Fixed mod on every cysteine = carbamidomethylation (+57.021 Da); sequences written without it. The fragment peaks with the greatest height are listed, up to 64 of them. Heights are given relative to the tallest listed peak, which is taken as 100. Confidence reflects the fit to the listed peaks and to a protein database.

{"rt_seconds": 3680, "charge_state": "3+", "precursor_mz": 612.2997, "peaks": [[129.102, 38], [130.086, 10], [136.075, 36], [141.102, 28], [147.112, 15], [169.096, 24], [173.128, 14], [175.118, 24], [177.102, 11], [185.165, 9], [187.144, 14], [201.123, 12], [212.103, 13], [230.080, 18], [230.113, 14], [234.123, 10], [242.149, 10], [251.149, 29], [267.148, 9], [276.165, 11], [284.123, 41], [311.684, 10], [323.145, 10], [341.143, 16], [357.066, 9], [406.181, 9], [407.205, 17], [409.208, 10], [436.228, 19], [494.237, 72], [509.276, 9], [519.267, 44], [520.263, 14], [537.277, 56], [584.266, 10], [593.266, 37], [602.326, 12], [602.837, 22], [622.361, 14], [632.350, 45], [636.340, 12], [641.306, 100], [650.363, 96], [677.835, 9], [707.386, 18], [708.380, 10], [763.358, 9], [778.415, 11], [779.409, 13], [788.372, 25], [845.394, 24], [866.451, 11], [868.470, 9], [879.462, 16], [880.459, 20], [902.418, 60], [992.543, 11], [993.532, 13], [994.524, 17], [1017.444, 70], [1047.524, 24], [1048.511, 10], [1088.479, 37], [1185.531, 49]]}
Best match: IHGQTIPADGGFFSMTR
Reliability: secure
Calculated monoisotopic mass: 1833.8832 Da | Error: -3.2 ppm | Matched intensity: 67% | Cleavages seen: 14 of 16 | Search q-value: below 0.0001 | Taxon: Nasonia vitripennis | Observed mass: 1833.877 Da
Marked peaks:
175.12 → y1 +R
276.17 → y2 +T
407.21 → y3 +M
494.24 → y4 +S
641.31 → y5 +F
788.37 → y6 +F
845.39 → y7 +G
902.42 → y8 +G
1017.44 → y9 +D
1088.48 → y10 +A
1185.53 → y11 +P
593.27 → y11(2+)
251.15 → b2 +IH
436.23 → b4 +GQ
537.28 → b5 +T
650.36 → b6 +I
1047.52 → b11
584.27 → y11-H2O(2+)
519.27 → b5-H2O
632.35 → b6-H2O
622.36 → a6
141.10 → internal-PA-CO
169.10 → internal-PA
212.10 → internal-QT-H2O
230.11 → internal-QT
284.12 → internal-PAD
323.15 → internal-HGQ
341.14 → internal-PADG

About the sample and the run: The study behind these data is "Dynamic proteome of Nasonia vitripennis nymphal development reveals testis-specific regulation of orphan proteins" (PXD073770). Sample origin: Nasonia vitripennis. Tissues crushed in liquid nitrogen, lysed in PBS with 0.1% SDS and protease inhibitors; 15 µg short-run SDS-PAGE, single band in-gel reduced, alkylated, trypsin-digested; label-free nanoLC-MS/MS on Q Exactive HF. Proteins were proteolysed with trypsin. Recorded on Q Exactive HF.